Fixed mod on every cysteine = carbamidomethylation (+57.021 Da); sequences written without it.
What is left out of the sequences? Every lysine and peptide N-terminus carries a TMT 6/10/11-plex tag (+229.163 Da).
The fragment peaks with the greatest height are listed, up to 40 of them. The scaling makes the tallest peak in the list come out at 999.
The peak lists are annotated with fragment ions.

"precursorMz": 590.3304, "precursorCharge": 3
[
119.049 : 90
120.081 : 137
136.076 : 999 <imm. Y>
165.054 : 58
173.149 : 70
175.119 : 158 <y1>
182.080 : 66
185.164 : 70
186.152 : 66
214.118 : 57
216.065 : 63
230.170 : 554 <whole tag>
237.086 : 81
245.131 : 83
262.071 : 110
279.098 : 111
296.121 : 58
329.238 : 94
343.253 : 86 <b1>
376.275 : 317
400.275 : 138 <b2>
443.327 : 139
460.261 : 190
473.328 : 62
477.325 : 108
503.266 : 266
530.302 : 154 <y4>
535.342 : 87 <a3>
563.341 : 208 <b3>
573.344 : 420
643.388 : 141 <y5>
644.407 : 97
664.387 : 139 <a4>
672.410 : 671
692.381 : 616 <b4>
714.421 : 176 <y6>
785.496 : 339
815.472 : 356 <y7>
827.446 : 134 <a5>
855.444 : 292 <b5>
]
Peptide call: LGYEYVTALQNLR
Posterior probability: 99%
Mass error: -1.6 ppm | Matched intensity: 53% | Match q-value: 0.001 | Protein: Serotransferrin (TF, Q29443) | Protein's organism: Bos taurus | Neutral mass: 1767.969 Da | Specificity: one end was not made by the enzyme | Order not shown by the fragments: Q10-L12

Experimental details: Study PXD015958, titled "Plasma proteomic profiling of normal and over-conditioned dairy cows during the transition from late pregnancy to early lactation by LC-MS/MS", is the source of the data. Organism(s): Bos taurus. Protein digestion was performed with trypsin. These spectra were measured on Q Exactive Plus.